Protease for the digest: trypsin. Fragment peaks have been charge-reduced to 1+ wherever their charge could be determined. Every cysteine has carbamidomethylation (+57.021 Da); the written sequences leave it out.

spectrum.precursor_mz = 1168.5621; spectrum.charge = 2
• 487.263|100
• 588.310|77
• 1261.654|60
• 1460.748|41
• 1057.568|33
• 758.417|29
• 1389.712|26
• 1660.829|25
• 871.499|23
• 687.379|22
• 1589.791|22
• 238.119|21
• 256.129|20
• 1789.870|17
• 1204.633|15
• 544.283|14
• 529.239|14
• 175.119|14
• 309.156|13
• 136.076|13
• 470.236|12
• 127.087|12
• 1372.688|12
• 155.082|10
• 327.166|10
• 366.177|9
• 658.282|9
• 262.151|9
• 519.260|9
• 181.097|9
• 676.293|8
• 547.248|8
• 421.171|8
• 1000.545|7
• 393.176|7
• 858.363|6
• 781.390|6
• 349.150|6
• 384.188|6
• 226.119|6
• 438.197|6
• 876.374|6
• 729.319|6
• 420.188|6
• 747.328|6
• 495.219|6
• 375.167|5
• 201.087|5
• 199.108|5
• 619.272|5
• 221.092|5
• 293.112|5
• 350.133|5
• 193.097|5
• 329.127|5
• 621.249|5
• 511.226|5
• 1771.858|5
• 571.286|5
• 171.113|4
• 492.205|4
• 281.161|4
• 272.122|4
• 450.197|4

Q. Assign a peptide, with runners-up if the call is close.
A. GPTAGYEAEAQGFGELAVTPQSR
Probability correct: 99%

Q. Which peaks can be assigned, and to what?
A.
127.09 → a2
136.08 → Imm-Y
155.08 → b2
171.11 → internal AV
175.12 → y1
181.10 → internal PT-18
193.10 → internal GY-28
199.11 → internal PT
201.09 → internal EA
221.09 → internal GY
226.12 → internal PQ
238.12 → b3-18
256.13 → b3
262.15 → y2
272.12 → internal AEA
293.11 → internal YE
309.16 → b4-18
327.17 → b4
350.13 → internal GYE
366.18 → b5-18
384.19 → b5
393.18 → internal TAGY
421.17 → internal AGYE
470.24 → y4-17
487.26 → y4
519.26 → a6
529.24 → b6-18
547.25 → b6
571.29 → y5-17
588.31 → y5
619.27 → internal PTAGYE
658.28 → b7-18
676.29 → b7
687.38 → y6
729.32 → b8-18
747.33 → b8
758.42 → y7
858.36 → b9-18
871.50 → y8
876.37 → b9
1000.55 → y9
1057.57 → y10
1204.63 → y11
1261.65 → y12
1372.69 → y13-17
1389.71 → y13
1460.75 → y14
1589.79 → y15
1660.83 → y16
1771.86 → y17-18
1789.87 → y17

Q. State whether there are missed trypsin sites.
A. Count: 0.

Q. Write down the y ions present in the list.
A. y1, y2, y4, y5, y6, y7, y8, y9, y10, y11, y12, y13, y14, y15, y16 and y17.

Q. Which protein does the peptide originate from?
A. Trifunctional enzyme subunit alpha, mitochondrial (SFRICE_012234, A0A2H1WAM2, Spodoptera frugiperda), residues 749 to 771 (other genes whose proteins hold it: 1).

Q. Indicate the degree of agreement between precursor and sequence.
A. That is an error of +0.7 ppm, since the calculated m/z is 1168.5613.